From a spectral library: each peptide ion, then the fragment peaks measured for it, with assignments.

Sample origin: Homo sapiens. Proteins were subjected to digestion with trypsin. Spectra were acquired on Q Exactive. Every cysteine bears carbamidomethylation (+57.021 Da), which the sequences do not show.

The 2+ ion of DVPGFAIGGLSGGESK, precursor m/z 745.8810
101.071,4
102.055,4 = Imm-E
110.072,6
120.081,41 = Imm-F
127.086,7 = int. PG-CO
129.103,13 = y1-H2O
134.993,5
136.075,7
147.113,13 = y1
155.081,50 = int. PG
164.253,4
172.108,11
175.119,7
177.102,6
187.071,5 = int. GE
187.108,43 = a2
201.124,4 = int. LS
210.026,14
215.139,18
216.136,4 = y2-H2O
228.135,4 = int. IGG
234.145,19 = y2
274.155,7
276.135,4 = int. GFA
302.150,51 = int. PGF
345.192,22
373.188,91 = int. PGFA
458.274,13
477.232,7 = y5
486.271,18 = int. PGFAI
564.259,23 = y6
638.831,61 = y14++
654.301,6
734.366,27 = y8
791.390,100 = y9
817.364,5
881.550,7
904.467,44 = y10
931.402,15
975.510,39 = y11
976.498,16
1044.481,6
1122.558,6 = y12
1179.590,15 = y13
1276.631,13 = y14
1277.660,12
Estimated confidence: 99%

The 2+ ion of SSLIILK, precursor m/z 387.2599
102.055,44
105.070,15
110.072,8
111.117,5
116.983,4
120.081,18
128.983,7
129.066,44
129.102,74 = y1-H2O
130.086,31 = y1-NH3
134.993,12
141.066,15
147.023,4
147.076,100 = a2
147.113,71 = y1
149.045,28
156.977,5
157.061,5 = b2-H2O
159.113,13
167.056,75
169.133,6
173.129,29
174.004,21
175.071,61 = b2
175.119,22
176.020,28
190.071,5
192.015,5
197.129,8
199.180,53
201.123,7
205.976,19
207.992,8
210.026,6
215.139,20
227.175,78
242.150,4
242.186,7 = y2-H2O
260.197,93 = y2
270.145,46 = b3-H2O
278.927,17
281.050,6
288.156,8 = b3
288.203,21
296.986,13
299.061,91
301.060,6
314.207,21 = int. SLI
328.958,5
340.259,40 = int. LII
340.907,30
341.899,6
346.969,5
354.008,4
358.919,21
373.281,57 = y3
381.934,4
401.237,5 = b4
417.245,21
427.292,7 = int. SLII
486.365,76 = y4
530.329,22
599.450,73 = y5
686.479,28 = y6
Estimated confidence: 90%
Alternative assignments: SSILIIK (confidence 5%)

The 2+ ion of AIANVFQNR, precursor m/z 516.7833
102.055,8
110.072,19
116.072,6
120.081,44 = Imm-F
129.102,25
130.087,8
136.076,30
143.118,27
147.113,20
155.081,9
157.133,100 = a2
171.113,19
173.128,47
175.118,29 = y1
185.129,36 = b2
186.087,16 = int. AN
201.123,18
272.161,6
417.218,5 = y3
564.287,40 = y4
636.280,8
663.354,19 = y5
689.427,5
749.366,8
777.396,21 = y6
848.438,67 = y7
Estimated confidence: 99%

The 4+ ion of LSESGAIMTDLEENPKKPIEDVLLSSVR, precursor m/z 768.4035
102.055,34 = Imm-E
104.053,20 = Imm-M
120.081,35
129.102,34
133.086,32
136.076,20
155.118,16
157.134,23 = int. AI-CO
171.076,14
173.128,64 = a2
175.119,18 = y1
183.113,40 = b2-H2O
185.128,26 = int. AI
189.087,17 = int. SE-CO
199.072,22 = int. SE-H2O
201.123,55 = b2
210.026,14
216.098,38 = int. SGA
217.082,30 = int. SE
217.137,15
221.129,27
226.154,28 = int. PK
242.150,18 = int. GAI
249.123,36
298.212,23
301.186,18
312.155,24 = b3-H2O
327.129,27
343.124,14
345.141,16 = int. ESGA
348.121,15 = int. MTD
369.249,14
414.161,21
448.252,35 = y4
490.190,14
527.243,19 = b6-H2O
561.338,43 = y5
609.327,61
614.346,14 = y11++
674.421,32 = y6
761.403,14 = y20+++
761.741,24 = y20+++ isotope
773.485,16 = y7
790.962,16 = y14++
805.089,32 = y21+++
842.785,17 = y22+++
848.479,19
912.508,18 = y16++
913.014,26 = y16++ isotope
918.495,17
977.025,21 = y17++
979.367,44
1033.560,19 = y18++
1034.089,29
1091.079,23 = y19++
1093.406,20
1141.618,77 = y20++
1143.104,20
1207.144,57 = y21++
1207.638,100 = y21++ isotope
1208.607,17
1217.651,27
1227.698,57 = y11
1263.650,18
Estimated confidence: 99%